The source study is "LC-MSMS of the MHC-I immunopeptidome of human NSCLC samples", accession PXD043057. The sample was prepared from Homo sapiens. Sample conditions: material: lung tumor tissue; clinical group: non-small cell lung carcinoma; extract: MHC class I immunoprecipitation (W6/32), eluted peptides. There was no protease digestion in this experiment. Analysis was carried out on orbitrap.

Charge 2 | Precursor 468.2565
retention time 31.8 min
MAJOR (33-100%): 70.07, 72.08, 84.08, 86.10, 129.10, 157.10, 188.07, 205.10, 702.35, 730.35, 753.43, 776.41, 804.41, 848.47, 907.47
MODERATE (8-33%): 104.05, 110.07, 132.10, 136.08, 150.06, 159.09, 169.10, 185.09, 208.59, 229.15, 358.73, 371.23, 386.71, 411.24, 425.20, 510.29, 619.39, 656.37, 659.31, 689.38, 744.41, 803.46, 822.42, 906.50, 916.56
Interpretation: SPASRAPHL 90%
Precursor mass error: -0.0 ppm
Bonds covered: 3 of 8
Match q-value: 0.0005
Source protein: Transcription factor Sp2 (SP2, Q02086)
Order not fixed by the main ion series: A3-H8
Peak identities:
m/z 70.07: imm(P)
m/z 86.10: imm(L/I)
m/z 848.47: y(8)
m/z 776.41: a(8)
m/z 157.10: a(2)
m/z 804.41: b(8)
m/z 110.07: imm(H)
m/z 185.09: b(2)
m/z 132.10: y(1)